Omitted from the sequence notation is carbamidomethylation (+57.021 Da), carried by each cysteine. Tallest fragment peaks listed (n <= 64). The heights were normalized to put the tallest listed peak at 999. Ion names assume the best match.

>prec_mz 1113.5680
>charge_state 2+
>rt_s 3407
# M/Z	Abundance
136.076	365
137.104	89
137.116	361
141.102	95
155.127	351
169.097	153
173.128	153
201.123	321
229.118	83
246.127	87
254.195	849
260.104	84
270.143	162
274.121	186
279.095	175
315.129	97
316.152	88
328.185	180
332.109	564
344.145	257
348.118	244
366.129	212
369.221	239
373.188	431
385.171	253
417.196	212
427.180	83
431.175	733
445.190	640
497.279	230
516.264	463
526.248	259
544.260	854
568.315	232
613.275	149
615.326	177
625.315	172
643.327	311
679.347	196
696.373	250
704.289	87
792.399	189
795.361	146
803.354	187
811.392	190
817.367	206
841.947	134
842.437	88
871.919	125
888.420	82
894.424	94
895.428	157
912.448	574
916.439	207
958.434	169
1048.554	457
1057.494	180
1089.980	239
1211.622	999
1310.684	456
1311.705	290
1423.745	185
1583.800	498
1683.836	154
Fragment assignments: 136.08 (imm. Y), 137.12 (y1-H2O), 155.13 (y1), 173.13 (a2), 201.12 (b2), 229.12 (internal DL), 246.13 (internal CL-CO), 254.20 (y2), 260.10 (internal VC), 274.12 (internal CL), 315.13 (internal DQA), 316.15 (b3), 328.19 (internal DLV), 332.11 (internal TDD), 344.15 (internal DDL), 369.22 (y3), 373.19 (internal LVC), 431.18 (b4), 445.19 (internal TDDL), 497.28 (y4), 516.26 (y9-NH3++), 526.25 (b5-H2O), 544.26 (b5), 568.32 (y5), 625.32 (b6-H2O), 643.33 (b6), 679.35 (y6-NH3), 696.37 (y6), 792.40 (y13++), 803.35 (b7), 811.39 (y7), 841.95 (y14++), 895.43 (y8-NH3), 912.45 (y8), 916.44 (b8), 1048.55 (y9), 1211.62 (y10), 1310.68 (y11), 1583.80 (y13)
Top candidate: VTDDLVCLVYK[Label:13C(6)15N(2)]TDQAQDVK[Label:13C(6)15N(2)]
Confidence: almost certain, 99%
Other contenders: n/a
Modifications: a heavy SILAC label on K11 and a heavy SILAC label on K19
Calculated mass: 2225.1220 Da
Precursor error: -0.3 ppm
Matched intensity: 76%
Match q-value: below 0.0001
Taxon: Homo sapiens
Residues the ladder does not order: V1-T2

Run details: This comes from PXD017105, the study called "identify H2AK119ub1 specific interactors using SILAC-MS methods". The material is from Homo sapiens. Proteolysis was carried out with trypsin. Note that the data were acquired on Q Exactive with HCD fragmentation.